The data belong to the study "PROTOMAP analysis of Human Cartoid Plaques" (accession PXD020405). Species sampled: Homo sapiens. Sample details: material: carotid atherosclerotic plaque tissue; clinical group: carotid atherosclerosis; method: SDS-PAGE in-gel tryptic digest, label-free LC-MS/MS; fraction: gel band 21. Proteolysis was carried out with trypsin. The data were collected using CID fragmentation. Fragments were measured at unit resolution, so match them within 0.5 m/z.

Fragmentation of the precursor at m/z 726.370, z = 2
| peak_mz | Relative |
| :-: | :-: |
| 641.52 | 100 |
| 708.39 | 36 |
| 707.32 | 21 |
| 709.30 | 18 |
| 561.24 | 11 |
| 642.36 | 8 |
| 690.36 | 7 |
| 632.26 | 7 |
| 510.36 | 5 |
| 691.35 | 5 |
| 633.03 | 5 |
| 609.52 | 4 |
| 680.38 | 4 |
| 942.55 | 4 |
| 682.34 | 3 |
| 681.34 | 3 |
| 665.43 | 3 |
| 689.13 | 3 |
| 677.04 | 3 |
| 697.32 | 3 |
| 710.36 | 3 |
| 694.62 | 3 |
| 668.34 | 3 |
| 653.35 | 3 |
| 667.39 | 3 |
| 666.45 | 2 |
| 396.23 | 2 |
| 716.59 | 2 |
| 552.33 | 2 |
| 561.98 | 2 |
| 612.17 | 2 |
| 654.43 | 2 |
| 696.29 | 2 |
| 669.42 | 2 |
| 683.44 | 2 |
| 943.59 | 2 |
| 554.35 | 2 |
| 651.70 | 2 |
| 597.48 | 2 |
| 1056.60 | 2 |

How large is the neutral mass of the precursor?
A neutral mass of 1450.725 Da follows from (m/z − 1.00728) × 2.

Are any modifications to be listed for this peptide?
Yes, the peptide has oxidation on M8.

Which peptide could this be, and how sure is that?
1. VAPQGTAM[+15.9949]AVSTFR: 99%

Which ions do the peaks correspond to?
396.23	b4
510.36	y4
554.35	b6
609.52	y5
641.52	y12^2
677.04	y13^2
680.38	y6
942.55	b10
943.59	b10 M+1

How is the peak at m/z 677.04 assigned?
The ion observed at m/z 677.04 is y13^2. It represents the last 13 residues (APQGTAMAVSTFR), charge 2+.